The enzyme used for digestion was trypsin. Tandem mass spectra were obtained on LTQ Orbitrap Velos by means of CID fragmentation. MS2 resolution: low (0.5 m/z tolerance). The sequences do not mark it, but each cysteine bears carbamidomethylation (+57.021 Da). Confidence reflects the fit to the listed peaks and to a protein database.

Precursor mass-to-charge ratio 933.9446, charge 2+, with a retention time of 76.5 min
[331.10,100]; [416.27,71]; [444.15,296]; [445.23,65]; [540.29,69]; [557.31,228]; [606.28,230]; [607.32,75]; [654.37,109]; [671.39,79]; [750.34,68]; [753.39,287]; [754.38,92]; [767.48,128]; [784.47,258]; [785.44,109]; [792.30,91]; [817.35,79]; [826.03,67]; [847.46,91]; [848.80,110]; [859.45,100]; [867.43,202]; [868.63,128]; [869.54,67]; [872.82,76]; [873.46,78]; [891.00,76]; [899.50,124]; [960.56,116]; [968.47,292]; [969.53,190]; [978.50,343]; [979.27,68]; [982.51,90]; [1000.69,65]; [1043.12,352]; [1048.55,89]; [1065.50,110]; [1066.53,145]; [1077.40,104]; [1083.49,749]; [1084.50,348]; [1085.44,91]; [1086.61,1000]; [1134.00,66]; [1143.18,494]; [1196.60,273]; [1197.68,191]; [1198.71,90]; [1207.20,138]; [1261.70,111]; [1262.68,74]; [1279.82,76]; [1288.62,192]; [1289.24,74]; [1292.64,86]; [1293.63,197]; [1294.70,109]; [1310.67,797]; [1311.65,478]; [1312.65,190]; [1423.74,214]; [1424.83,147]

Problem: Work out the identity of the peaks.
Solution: 606.28 (y6) | 753.39 (y7) | 867.43 (y8) | 968.47 (y9) | 1083.49 (y10) | 1196.60 (y11) | 1310.67 (y12) | 1423.74 (y13) | 826.03 (y15 2+) | 331.10 (b3) | 444.15 (b4) | 557.31 (b5) | 671.39 (b6) | 784.47 (b7) | 899.50 (b8) | 1000.69 (b9) | 1261.70 (b11) | 1065.50 (y10-H2O) | 1066.53 (y10-NH3) | 1292.64 (y12-H2O) | 1293.63 (y12-NH3) | 540.29 (b5-NH3) | 654.37 (b6-NH3) | 767.48 (b7-NH3) | 982.51 (b9-H2O) | 416.27 (a4) | 1086.61 (a10) | 445.23 (b4 iso1) | 607.32 (y6 iso1) | 754.38 (y7 iso1) | 785.44 (b7 iso1) | 868.63 (y8 iso1) | 969.53 (y9 iso1) | 1084.50 (y10 iso1) | 1197.68 (y11 iso1) | 1262.68 (b11 iso1) | 1294.70 (y12-NH3 iso1) | 1311.65 (y12 iso1) | 1424.83 (y13 iso1)

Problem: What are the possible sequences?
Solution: DTNLINLDTNFGNNSSK (firm)

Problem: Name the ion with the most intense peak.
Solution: Peak at m/z 1086.61, assigned a10: the first 10 residues (DTNLINLDTN), charge 1+, minus CO.

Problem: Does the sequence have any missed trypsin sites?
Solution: There are none.

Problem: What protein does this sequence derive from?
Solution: DNA polymerase III subunit gamma/tau (dnaX, Q601S8, Mesomycoplasma hyopneumoniae), residues 549 to 565.

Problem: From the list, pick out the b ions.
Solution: b3, b4, b5, b6, b7, b8, b9 and b11.